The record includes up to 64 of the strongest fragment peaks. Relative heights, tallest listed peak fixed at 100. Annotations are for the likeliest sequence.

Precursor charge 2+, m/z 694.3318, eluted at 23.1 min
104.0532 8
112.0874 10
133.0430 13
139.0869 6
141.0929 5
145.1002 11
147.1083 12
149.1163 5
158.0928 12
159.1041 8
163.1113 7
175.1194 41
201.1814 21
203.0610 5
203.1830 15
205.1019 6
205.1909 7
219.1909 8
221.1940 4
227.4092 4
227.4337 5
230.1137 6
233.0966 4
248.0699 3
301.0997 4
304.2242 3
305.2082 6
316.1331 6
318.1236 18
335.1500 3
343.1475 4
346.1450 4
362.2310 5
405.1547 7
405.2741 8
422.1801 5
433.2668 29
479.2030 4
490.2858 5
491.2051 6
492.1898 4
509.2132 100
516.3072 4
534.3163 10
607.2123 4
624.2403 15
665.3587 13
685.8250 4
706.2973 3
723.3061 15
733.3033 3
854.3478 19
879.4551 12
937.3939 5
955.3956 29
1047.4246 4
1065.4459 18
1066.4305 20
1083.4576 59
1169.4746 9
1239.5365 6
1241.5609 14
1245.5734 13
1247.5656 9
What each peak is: y1 +R 175.1194; y2 +C(cam) 335.1500; y3 +S 422.1801; y4 +S 509.2132; y5 +D 624.2403; y6 +V 723.3061; y7 +M 854.3478; y8 +T 955.3956; b1 +(itraq8)-Q 433.2668; b2 +T 534.3163; b3 +M 665.3587; b5 +VD 879.4551; y1-NH3 158.0928; y2-NH3 318.1236; y3-NH3 405.1547; y4-H2O 491.2051; y4-NH3 492.1898; y5-NH3 607.2123; y8-H2O 937.3939; b2-H2O 516.3072; a1 405.2741; precursor-NH3^2 685.8250; int. TM-CO 205.1019; int. TM 233.0966; int. SC(cam) 248.0699; int. MVD 346.1450; imm. M 104.0532; imm. R-NH3 112.0874; imm. C(cam) 133.0430
Putative IDs:
1. (itraq8)-QTMVDSSC(cam)R: 99%
Modifications: an iTRAQ 8-plex tag on the N-terminus and carbamidomethylation on C8; Molecular formula: C47[13C]7H94N17[15N]O20S2; Theoretical neutral mass: 1386.6538 Da; Precursor mass error: -3.5 ppm; Explained intensity: 56%; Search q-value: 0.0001; Observed mass: 1386.649 Da

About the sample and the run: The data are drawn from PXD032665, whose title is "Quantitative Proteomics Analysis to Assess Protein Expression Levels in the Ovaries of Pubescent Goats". Sample organism: Capra hircus. Experimental condition: strain: Anhui white goat; material: ovary; itraq mix: prepubertal and pubertal ovaries. The protease here was trypsin. The data come from Q Exactive HF.